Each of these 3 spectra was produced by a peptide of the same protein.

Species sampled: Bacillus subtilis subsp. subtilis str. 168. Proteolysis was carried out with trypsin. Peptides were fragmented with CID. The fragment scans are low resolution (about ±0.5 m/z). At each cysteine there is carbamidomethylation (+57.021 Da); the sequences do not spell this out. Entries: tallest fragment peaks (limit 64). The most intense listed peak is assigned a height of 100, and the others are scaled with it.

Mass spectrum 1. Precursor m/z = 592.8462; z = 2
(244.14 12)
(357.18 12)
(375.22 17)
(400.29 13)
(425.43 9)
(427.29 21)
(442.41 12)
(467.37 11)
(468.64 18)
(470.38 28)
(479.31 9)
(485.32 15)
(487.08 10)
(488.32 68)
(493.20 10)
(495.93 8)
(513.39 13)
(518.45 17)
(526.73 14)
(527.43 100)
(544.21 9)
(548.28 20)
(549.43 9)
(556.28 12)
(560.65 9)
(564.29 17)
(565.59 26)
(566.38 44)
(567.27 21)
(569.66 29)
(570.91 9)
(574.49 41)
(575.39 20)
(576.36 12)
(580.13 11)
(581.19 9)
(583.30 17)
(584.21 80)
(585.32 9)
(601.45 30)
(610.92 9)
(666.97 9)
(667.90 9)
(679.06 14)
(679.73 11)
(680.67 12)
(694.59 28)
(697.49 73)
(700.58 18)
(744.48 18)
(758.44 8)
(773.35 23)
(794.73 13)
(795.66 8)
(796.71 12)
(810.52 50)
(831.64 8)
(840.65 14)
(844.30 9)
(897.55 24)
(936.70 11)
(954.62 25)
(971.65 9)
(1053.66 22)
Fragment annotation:
y(4)+: 375.22
y(5)+: 488.32
y(6)+: 601.45
y(7)+: 700.58
y(10)+: 971.65
b(5)+: 485.32
b(7)+: 697.49
b(8)+: 810.52
b(9)+: 897.55
b(10)+: 954.62
b(11)+: 1053.66
y(5)-H2O+: 470.38
b(5)-H2O+: 467.37
b(6)-H2O+: 566.38
prec-H2O++: 584.21
b(6)-H2O+ 13C: 567.27
Proposed sequence: VNPSSVILSGVL - 99%

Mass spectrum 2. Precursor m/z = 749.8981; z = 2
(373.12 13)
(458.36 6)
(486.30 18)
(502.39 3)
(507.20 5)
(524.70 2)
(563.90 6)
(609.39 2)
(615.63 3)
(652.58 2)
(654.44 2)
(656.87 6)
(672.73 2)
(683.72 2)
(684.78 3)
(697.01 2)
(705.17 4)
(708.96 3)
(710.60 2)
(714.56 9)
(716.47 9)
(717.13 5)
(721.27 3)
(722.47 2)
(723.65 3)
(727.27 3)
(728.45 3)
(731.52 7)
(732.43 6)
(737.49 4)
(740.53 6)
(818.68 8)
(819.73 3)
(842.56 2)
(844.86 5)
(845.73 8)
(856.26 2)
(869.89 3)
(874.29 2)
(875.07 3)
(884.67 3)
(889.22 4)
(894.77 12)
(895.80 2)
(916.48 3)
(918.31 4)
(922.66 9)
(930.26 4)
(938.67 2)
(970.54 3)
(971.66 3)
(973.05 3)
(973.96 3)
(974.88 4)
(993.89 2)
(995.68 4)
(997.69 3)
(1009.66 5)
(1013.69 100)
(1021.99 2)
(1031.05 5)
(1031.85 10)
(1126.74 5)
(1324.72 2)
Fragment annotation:
y(4)+: 502.39
y(6)+: 716.47
y(8)+: 916.48
y(9)+: 1013.69
y(10)+: 1126.74
y(10)++: 563.90
b(3)+: 373.12
b(4)+: 486.30
b(6)+: 654.44
b(9)+: 997.69
b(12)+: 1324.72
y(9)-H2O+: 995.68
a(4)+: 458.36
Proposed sequence: GEWLPAETLDVIR - 99%

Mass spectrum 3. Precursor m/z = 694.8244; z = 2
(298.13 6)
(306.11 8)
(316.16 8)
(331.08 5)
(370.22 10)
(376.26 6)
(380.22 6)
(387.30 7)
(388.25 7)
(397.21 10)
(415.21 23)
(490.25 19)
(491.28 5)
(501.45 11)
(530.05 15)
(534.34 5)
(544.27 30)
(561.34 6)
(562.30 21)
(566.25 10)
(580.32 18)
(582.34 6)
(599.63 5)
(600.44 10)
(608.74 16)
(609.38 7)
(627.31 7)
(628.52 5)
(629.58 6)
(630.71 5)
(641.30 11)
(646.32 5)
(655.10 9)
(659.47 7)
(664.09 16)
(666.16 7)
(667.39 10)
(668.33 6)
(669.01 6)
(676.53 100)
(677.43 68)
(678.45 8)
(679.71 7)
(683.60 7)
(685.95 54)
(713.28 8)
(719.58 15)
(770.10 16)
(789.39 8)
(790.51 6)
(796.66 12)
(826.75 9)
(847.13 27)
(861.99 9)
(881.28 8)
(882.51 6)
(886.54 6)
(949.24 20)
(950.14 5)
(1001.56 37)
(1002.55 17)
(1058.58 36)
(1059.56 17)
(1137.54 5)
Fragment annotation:
y(4)+: 376.26
y(5)+: 490.25
y(6)+: 676.53
y(7)+: 789.39
y(9)+: 1001.56
y(9)++: 501.45
y(10)+: 1058.58
y(10)++: 530.05
y(11)++: 580.32
b(4)+: 331.08
b(8)+: 713.28
y(6)-NH3+: 659.47
y(8)-H2O+: 886.54
b(5)-H2O+: 370.22
b(7)-H2O+: 582.34
b(9)-H2O+: 881.28
b(12)-H2O+: 1137.54
prec-H2O++: 685.95
y(5)+ 13C: 491.28
y(9)+ 13C: 1002.55
y(10)+ 13C: 1059.56
Proposed sequence: GDGTGPDIWNAASK - 99%

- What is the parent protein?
  Isocitrate dehydrogenase [NADP] (icd, P39126).

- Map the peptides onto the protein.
  GDGTGPDIWNAASK (27-40), GEWLPAETLDVIR (72-84), VNPSSVILSGVL (357-368).

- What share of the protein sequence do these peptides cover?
  39 of 423 residues covered (9%).